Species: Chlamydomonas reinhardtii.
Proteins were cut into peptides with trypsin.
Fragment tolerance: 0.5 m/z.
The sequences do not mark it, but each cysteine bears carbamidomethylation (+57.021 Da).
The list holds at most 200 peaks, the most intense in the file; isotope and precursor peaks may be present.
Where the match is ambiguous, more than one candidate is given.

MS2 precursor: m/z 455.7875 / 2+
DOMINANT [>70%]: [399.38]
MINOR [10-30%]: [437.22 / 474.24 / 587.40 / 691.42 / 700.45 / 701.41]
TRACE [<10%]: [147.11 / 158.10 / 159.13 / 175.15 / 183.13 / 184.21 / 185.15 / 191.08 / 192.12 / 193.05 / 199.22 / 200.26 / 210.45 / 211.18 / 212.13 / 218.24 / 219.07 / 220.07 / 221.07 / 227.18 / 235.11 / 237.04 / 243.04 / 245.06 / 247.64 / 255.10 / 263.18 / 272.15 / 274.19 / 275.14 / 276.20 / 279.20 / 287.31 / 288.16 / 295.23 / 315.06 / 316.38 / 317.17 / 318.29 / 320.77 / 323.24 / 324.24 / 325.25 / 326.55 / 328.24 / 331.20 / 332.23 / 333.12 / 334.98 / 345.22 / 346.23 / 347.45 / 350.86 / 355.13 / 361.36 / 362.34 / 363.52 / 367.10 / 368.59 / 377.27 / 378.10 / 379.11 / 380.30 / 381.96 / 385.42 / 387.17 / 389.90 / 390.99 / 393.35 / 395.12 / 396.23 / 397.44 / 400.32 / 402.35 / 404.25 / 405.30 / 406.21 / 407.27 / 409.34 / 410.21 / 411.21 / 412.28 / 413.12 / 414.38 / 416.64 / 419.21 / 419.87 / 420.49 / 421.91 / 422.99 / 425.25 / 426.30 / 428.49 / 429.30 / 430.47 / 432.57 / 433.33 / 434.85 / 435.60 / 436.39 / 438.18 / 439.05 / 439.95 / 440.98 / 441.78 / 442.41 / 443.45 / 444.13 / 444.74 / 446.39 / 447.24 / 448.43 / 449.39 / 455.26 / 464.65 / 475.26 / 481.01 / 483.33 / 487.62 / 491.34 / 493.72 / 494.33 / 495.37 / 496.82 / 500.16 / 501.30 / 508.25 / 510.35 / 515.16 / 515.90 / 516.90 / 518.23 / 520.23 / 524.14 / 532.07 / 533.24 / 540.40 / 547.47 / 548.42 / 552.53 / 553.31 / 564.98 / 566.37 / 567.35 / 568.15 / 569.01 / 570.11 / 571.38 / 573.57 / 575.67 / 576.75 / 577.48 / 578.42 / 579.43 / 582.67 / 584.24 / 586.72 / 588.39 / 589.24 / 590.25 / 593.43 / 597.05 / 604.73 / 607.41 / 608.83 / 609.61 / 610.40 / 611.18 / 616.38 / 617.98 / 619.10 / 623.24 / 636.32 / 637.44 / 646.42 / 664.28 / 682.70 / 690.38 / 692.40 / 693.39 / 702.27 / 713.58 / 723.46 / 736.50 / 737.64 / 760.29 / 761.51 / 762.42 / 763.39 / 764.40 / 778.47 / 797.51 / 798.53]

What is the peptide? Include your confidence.
1) LPLIEAVR (0.99)

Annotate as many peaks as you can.
183.13 [a2], 211.18 [b2], 324.24 [b3], 345.22 [y3], 350.86 [y6^2+], 399.38 [y7^2+], 409.34 [a4], 437.22 [b4], 474.24 [y4], 475.26 [y4 isotope], 566.37 [b5], 567.35 [b5 isotope], 587.40 [y5], 588.39 [y5 isotope], 700.45 [y6], 701.41 [y6 isotope], 797.51 [y7], 798.53 [y7 isotope]

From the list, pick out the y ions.
y3, y4, y5, y6 and y7.

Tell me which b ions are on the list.
b2, b3, b4 and b5.

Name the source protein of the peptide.
Zygote-specific Zys3 like protein (EZY9, A2PZC0), residues 65 to 72 (other genes whose proteins hold it: 2).